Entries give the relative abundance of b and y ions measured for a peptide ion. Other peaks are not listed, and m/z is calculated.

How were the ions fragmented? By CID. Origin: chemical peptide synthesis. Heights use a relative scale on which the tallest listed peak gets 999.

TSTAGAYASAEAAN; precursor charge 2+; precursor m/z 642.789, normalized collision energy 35
204.098  36 (y2)
275.135  68 (y3)
404.178  107 (y4)
418.193  18 (b5)
475.215  113 (y5)
489.230  201 (b6)
562.247  410 (y6)
633.284  999 (y7)
652.294  35 (b7)
723.331  191 (b8)
796.347  468 (y8)
810.363  127 (b9)
867.384  24 (y9)
881.400  105 (b10)
924.406  16 (y10)
995.443  34 (y11)
1010.443  134 (b11)
1081.480  139 (b12)
1152.517  559 (b13)

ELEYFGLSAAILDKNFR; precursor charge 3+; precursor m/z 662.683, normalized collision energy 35
243.134  11 (b2)
282.666  1 (y4^2)
340.180  3 (y5^2)
372.177  9 (b3)
396.722  6 (y6^2)
436.230  3 (y3)
453.264  7 (y7^2)
524.301  40 (y9^2)
535.240  7 (b4)
564.325  6 (y4)
567.817  228 (y10^2)
624.359  72 (y11^2)
652.870  587 (y12^2)
679.352  1 (y5)
682.308  5 (b5)
726.404  999 (y13^2)
739.330  1 (b6)
775.909  1 (b14^2)
792.436  1 (y6)
807.936  506 (y14^2)
852.414  1 (b7)
872.457  241 (y15^2)
905.520  1 (y7)
906.464  1 (b16^2)
928.999  2 (y16^2)
976.557  1 (y8)
1047.595  1 (y9)
1134.627  1 (y10)
1422.715  1 (b13)

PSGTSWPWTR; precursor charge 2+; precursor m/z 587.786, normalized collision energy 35
175.119  14 (y1)
185.092  66 (b2)
242.114  27 (b3)
276.167  28 (y2)
343.161  115 (b4)
373.193  7 (y5^2)
430.193  54 (b5)
462.246  46 (y3)
495.743  8 (y8^2)
559.299  999 (y4)
616.273  194 (b6)
713.325  18 (b7)
745.378  389 (y5)
832.410  373 (y6)
899.405  14 (b8)
933.458  74 (y7)
990.479  382 (y8)
1000.452  15 (b9)
1077.511  206 (y9)

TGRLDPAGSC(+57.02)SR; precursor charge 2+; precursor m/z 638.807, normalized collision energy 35
262.151  5 (y2)
315.178  27 (b3)
319.140  1 (y6^2)
320.674  3 (b6^2)
356.193  8 (b7^2)
422.182  10 (y3)
425.180  4 (y8^2)
428.220  13 (b9^2)
428.262  13 (b4)
481.722  7 (y9^2)
508.235  7 (b10^2)
509.214  34 (y4)
543.289  934 (b5)
551.751  10 (b11^2)
559.772  8 (y10^2)
566.235  28 (y5)
588.283  8 (y11^2)
640.341  1 (b6)
711.378  15 (b7)
734.325  999 (y7)
768.400  12 (b8)
849.352  30 (y8)
855.432  9 (b9)
962.436  20 (y9)
1015.463  12 (b10)
1102.495  16 (b11)
1118.537  1 (y10)
1175.559  1 (y11)

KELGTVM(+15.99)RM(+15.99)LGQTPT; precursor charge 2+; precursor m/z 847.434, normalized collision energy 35
258.145  20 (b2)
318.166  92 (y3)
371.229  39 (b3)
388.205  5 (b7^2)
428.250  44 (b4)
446.225  18 (y4)
460.237  3 (y8^2)
466.255  12 (b8^2)
503.246  31 (y5)
529.298  44 (b5)
539.773  8 (b9^2)
583.289  16 (y10^2)
596.315  33 (b10^2)
616.330  64 (y6)
624.826  67 (b11^2)
628.366  76 (b6)
633.813  30 (y11^2)
662.323  35 (y12^2)
688.855  476 (b12^2)
718.865  79 (y13^2)
739.379  999 (b13^2)
763.365  22 (y7)
775.402  88 (b7)
783.387  958 (y14^2)
787.905  209 (b14^2)
919.467  83 (y8)
931.503  51 (b8)
1066.502  84 (y9)
1078.538  60 (b9)
1165.570  47 (y10)
1191.622  191 (b10)
1248.644  116 (b11)
1266.618  29 (y11)
1323.640  91 (y12)
1376.703  134 (b12)
1436.724  63 (y13)
1477.750  99 (b13)
1565.766  27 (y14)

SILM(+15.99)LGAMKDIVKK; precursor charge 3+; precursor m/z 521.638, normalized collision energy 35
147.113  1 (y1)
201.123  49 (b2)
244.184  2 (y4^2)
275.208  2 (y2)
301.697  1 (y5^2)
314.207  8 (b3)
365.745  2 (y6^2)
374.276  4 (y3)
431.265  3 (y7^2)
461.243  4 (b4)
466.784  8 (y8^2)
481.264  3 (b9^2)
487.360  5 (y4)
495.294  19 (y9^2)
538.778  2 (b10^2)
551.836  26 (y10^2)
574.327  5 (b5)
595.320  7 (b11^2)
602.387  6 (y5)
625.354  91 (y11^2)
631.348  3 (b6)
644.854  3 (b12^2)
681.896  999 (y12^2)
702.385  2 (b7)
708.901  3 (b13^2)
730.482  2 (y6)
738.438  3 (y13^2)
833.426  2 (b8)
861.523  1 (y7)
961.521  1 (b9)
989.581  1 (y9)
1076.548  1 (b10)
1102.665  1 (y10)
1189.632  1 (b11)
1288.700  2 (b12)

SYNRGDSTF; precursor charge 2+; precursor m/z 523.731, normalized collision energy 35
166.086  311 (y1)
251.103  113 (b2)
261.127  5 (b4^2)
267.134  221 (y2)
341.661  2 (y6^2)
347.151  15 (b6^2)
354.166  74 (y3)
365.146  8 (b3)
390.667  8 (b7^2)
398.683  4 (y7^2)
441.191  227 (b8^2)
469.193  9 (y4)
480.215  42 (y8^2)
526.214  1 (y5)
578.268  37 (b5)
682.315  57 (y6)
693.295  426 (b6)
780.327  333 (b7)
796.358  495 (y7)
881.375  999 (b8)
959.422  3 (y8)

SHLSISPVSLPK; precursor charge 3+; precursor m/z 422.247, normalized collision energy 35
147.113  25 (y1)
169.595  15 (b3^2)
179.128  1 (y3^2)
213.111  7 (b4^2)
222.644  5 (y4^2)
225.098  14 (b2)
244.166  24 (y2)
269.653  12 (b5^2)
272.179  4 (y5^2)
313.169  283 (b6^2)
320.705  999 (y6^2)
338.182  16 (b3)
357.250  44 (y3)
361.695  560 (b7^2)
364.221  239 (y7^2)
411.229  148 (b8^2)
425.214  1 (b4)
444.282  214 (y4)
454.745  43 (b9^2)
464.279  4 (y9^2)
538.298  88 (b5)
543.350  64 (y5)
589.351  4 (y11^2)
625.330  355 (b6)
640.403  368 (y6)
722.383  2 (b7)
727.435  24 (y7)
821.452  4 (b8)

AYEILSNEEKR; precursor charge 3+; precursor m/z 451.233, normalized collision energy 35
152.111  1 (y2^2)
175.119  2 (y1)
216.632  1 (y3^2)
235.108  134 (b2)
281.153  1 (y4^2)
303.214  8 (y2)
338.175  16 (y5^2)
364.150  44 (b3)
381.691  57 (y6^2)
432.257  11 (y3)
438.233  126 (y7^2)
477.234  21 (b4)
494.775  163 (y8^2)
559.296  999 (y9^2)
590.318  15 (b5)
640.828  32 (y10^2)
675.342  3 (y5)
677.350  4 (b6)
762.374  2 (y6)
791.393  1 (b7)
875.458  1 (y7)
920.436  1 (b8)
988.542  1 (y8)
1049.479  1 (b9)

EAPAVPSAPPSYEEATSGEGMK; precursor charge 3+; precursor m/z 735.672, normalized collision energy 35
261.123  4 (y5^2)
278.153  15 (y2)
298.140  5 (b3)
304.639  24 (y6^2)
335.175  99 (y3)
355.163  15 (y7^2)
369.177  35 (b4)
455.203  18 (y9^2)
464.217  63 (y4)
468.245  528 (b5)
519.724  33 (y10^2)
521.239  447 (y5)
565.298  32 (b6)
601.256  70 (y11^2)
608.271  430 (y6)
652.330  15 (b7)
693.298  46 (y13^2)
709.319  633 (y7)
777.343  28 (y15^2)
780.356  417 (y8)
820.420  21 (b9)
820.859  21 (y16^2)
869.385  999 (y17^2)
909.398  252 (y9)
917.473  8 (b10)
918.920  46 (y18^2)
1002.965  280 (y20^2)
1004.505  70 (b11)
1038.441  118 (y10)
1038.483  118 (y21^2)
1167.568  56 (b12)
1201.504  30 (y11)
1288.536  37 (y12)
1296.611  44 (b13)
1385.589  42 (y13)
1482.642  6 (y14)
1496.690  6 (b15)

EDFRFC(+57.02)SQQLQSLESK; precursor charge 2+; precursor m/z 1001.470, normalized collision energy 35
363.187  12 (y3)
476.271  9 (y4)
535.722  4 (b8^2)
548.246  10 (b4)
563.304  42 (y5)
574.301  3 (y10^2)
599.751  2 (b9^2)
654.317  2 (y11^2)
656.293  9 (b10^2)
691.362  23 (y6)
695.315  9 (b5)
720.322  4 (b11^2)
763.838  14 (b12^2)
804.446  32 (y7)
820.380  5 (b13^2)
855.345  16 (b6)
879.436  999 (y14^2)
884.902  6 (b14^2)
928.418  7 (b15^2)
932.505  14 (y8)
942.377  7 (b7)
1060.563  3 (y9)
1070.436  27 (b8)
1147.595  13 (y10)
1198.495  29 (b9)
1307.626  8 (y11)
1311.579  60 (b10)
1439.637  70 (b11)
1454.694  16 (y12)
1526.669  20 (b12)
1610.796  1 (y13)
1639.753  41 (b13)
1768.796  37 (b14)
1855.828  2 (b15)